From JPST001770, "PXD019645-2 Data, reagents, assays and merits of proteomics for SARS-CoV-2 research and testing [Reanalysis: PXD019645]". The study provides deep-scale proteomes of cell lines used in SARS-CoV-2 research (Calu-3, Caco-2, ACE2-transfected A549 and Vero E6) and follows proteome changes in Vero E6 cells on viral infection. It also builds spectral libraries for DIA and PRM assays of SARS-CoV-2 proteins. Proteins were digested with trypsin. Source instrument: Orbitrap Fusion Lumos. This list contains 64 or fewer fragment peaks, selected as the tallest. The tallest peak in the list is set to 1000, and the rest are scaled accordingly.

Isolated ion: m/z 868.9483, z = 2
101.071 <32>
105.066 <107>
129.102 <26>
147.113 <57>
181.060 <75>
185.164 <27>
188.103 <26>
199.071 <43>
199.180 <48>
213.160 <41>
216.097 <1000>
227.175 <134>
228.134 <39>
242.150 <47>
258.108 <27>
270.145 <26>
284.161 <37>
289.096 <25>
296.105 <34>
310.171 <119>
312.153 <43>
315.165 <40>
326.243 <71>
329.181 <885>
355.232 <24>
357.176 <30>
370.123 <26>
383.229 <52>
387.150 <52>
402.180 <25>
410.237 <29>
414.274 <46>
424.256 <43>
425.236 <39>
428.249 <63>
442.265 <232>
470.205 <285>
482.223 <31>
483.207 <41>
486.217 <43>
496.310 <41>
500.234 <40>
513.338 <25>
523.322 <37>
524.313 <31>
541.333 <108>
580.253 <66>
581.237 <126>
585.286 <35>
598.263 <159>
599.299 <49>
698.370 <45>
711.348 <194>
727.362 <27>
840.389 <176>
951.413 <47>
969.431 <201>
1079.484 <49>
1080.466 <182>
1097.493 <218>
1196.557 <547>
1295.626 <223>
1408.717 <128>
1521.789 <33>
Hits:
- SQLLVVQEELQC[Carbamidomethyl]YK | very strong
Modified residues: carbamidomethylation on C12 | Formula: C76H125N19O25S | Precursor mass error: +0.3 ppm | Explained intensity: 88% | Bonds covered: 12 of 13 | Residues the ladder does not order: S1-Q2
Assigned peaks:
101.071	immonium Q
129.102	y1-H2O
147.113	y1
185.164	int LV-CO
188.103	a2
199.071	b2-NH3
199.180	int LL-CO
213.160	int LV
216.097	b2
227.175	int LL
228.134	int VQ
242.150	int QL
258.108	int QE
289.096	int QC[Carbamidomethyl]
310.171	y2
312.153	b3-NH3
326.243	int LLV
329.181	b3
355.232	int QLL
357.176	int VQE
387.150	int QEE
402.180	int LQC[Carbamidomethyl]
424.256	b4-H2O
425.236	b4-NH3
442.265	b4
470.205	y3
486.217	int VQEE
500.234	int QEEL
513.338	a5
523.322	b5-H2O
541.333	b5
580.253	y4-H2O
581.237	y4-NH3
598.263	y4
711.348	y5
840.389	y6
951.413	y7-H2O
969.431	y7
1079.484	y8-H2O
1080.466	y8-NH3
1097.493	y8
1196.557	y9
1295.626	y10
1408.717	y11
1521.789	y12